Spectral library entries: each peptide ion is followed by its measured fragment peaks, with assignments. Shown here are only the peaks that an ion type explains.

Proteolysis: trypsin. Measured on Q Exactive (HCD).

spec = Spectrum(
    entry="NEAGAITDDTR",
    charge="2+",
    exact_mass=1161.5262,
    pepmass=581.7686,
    data={84.045: (215, "imm. E-H2O"), 86.097: (825, "imm. L/I"), 87.055: (216, "a(1)"), 88.040: (218, "imm. D"), 102.055: (277, "imm. E"), 157.133: (491, "AI-CO internal"), 175.118: (506, "y(1)"), 185.128: (280, "AI internal"), 200.101: (159, "AGA internal"), 216.097: (613, "a(2)"), 226.081: (301, "b(2)-H2O"), 244.092: (974, "b(2)"), 276.165: (540, "y(2)"), 315.128: (394, "b(3)"), 607.265: (605, "y(5)"), 720.348: (529, "y(6)"), 791.389: (218, "y(7)"), 848.405: (1000, "y(8)"), 919.442: (996, "y(9)")}
)
Probability correct: 0.99

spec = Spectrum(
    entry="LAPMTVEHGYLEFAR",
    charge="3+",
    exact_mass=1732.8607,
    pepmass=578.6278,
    data={120.080: (228, "imm. F"), 157.133: (429, "a(2)"), 173.128: (128, "TV-CO internal"), 175.118: (186, "y(1)"), 185.128: (250, "b(2)"), 201.104: (349, "PM-CO internal"), 201.122: (179, "TV internal"), 229.099: (167, "PM internal"), 393.224: (129, "y(3)"), 496.749: (275, "y(8)(2+)"), 517.252: (1000, "y(13)(3+)"), 522.264: (163, "y(4)"), 561.271: (156, "y(9)(2+)"), 610.804: (150, "y(10)(2+)"), 635.347: (209, "y(5)"), 661.327: (826, "y(11)(2+)"), 726.847: (598, "y(12)(2+)"), 775.374: (691, "y(13)(2+)"), 798.412: (136, "y(6)"), 855.432: (490, "y(7)"), 992.489: (267, "y(8)"), 1121.533: (172, "y(9)")}
)
Probability correct: 0.99

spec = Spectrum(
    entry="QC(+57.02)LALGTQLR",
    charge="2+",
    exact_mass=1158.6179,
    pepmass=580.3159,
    data={84.045: (43, "imm. Q-NH3"), 86.097: (370, "imm. L/I"), 101.071: (79, "a(1)"), 175.118: (116, "y(1)"), 271.084: (69, "b(2)-H2O"), 272.069: (207, "b(2)-NH3"), 289.096: (141, "b(2)"), 385.152: (368, "b(3)-NH3"), 402.179: (60, "b(3)"), 455.203: (47, "b(4)-H2O"), 456.189: (207, "b(4)-NH3"), 517.305: (58, "y(4)"), 571.309: (1000, "precursor-H2O(2+)"), 574.328: (637, "y(5)"), 687.413: (390, "y(6)"), 758.446: (457, "y(7)"), 871.529: (311, "y(8)")}
)
Probability correct: 0.99